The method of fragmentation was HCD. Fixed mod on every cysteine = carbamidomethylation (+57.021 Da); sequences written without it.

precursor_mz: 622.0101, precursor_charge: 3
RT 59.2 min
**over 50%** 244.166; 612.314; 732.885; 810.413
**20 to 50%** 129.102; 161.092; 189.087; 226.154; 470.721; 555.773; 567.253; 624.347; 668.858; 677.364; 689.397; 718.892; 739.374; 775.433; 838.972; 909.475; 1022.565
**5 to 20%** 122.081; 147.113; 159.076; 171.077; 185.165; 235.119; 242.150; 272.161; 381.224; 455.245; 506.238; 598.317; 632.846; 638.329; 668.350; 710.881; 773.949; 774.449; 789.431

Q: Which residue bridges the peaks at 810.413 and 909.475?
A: The residue matching the gap of 99.062 is valine (V), residue mass 99.068.

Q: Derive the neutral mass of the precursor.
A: 1863.008 Da [(m/z − 1.00728) × 3].

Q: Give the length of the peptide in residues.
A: Residues: 17.

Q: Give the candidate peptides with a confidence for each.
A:
  TSEAVLLQLVADKDHPK - 99%

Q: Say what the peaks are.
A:
810.413 → y7
244.166 → y2
909.475 → y8
1022.565 → y9
739.374 → y6
161.092 → a2
226.154 → y2-H2O
624.347 → y5
129.102 → y1-H2O
189.087 → b2
381.224 → y3
774.449 → y14++ isotope
773.949 → y14++
171.077 → b2-H2O
455.245 → y8++
147.113 → y1

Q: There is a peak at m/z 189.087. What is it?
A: What appears at m/z 189.087 is b2, namely the first 2 residues (TS), charge 1+.

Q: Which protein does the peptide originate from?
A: Isochorismatase domain-containing protein 1 (ISOC1, Q96CN7), residues 261 to 277.